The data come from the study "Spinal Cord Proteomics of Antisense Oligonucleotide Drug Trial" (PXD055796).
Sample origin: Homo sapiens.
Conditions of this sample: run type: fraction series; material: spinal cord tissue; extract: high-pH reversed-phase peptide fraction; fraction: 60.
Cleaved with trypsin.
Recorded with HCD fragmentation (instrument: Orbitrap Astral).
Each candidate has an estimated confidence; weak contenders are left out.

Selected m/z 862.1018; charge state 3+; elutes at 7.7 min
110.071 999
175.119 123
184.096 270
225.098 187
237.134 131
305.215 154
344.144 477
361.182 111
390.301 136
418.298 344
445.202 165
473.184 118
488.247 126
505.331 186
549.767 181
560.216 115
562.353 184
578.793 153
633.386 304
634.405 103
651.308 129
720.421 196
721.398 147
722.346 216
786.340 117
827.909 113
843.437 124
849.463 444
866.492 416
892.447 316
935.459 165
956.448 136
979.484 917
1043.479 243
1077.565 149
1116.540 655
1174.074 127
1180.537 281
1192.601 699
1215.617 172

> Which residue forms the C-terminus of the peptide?
Arginine (R).

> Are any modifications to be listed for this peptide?
Yes, as follows: a TMTpro tag on the N-terminus, succinylation on K7 and oxidation on M18.

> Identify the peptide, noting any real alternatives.
(tmtpro)-ISGASEK(succ)DIVHSGLAYTM(ox)ER (fairly high)

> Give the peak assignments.
110.07 -> immonium H, 175.12 -> y1, 225.10 -> internal HS, 237.13 -> internal VH, 305.22 -> tag ion, 344.14 -> internal K(succ)D, 390.30 -> a1, 418.30 -> b1, 473.18 -> internal EK(succ)D, 488.25 -> y4-CH4SO, 505.33 -> b2, 560.22 -> internal SEK(succ)D, 562.35 -> b3, 633.39 -> b4, 651.31 -> y5-CH4SO, 720.42 -> b5, 722.35 -> y6-CH4SO, 786.34 -> y6, 843.44 -> b13++, 849.46 -> b6, 892.45 -> y8-CH4SO, 956.45 -> y8, 979.48 -> y9-CH4SO, 1043.48 -> y9, 1077.57 -> b7, 1116.54 -> y10-CH4SO, 1180.54 -> y10, 1192.60 -> b8, 1215.62 -> y11-CH4SO

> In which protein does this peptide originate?
Glutamate dehydrogenase 1, mitochondrial (GLUD1, P00367), residues 497 to 516.

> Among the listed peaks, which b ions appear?
b1, b2, b3, b4, b5, b6, b7, b8 and b13.

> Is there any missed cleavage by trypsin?
No.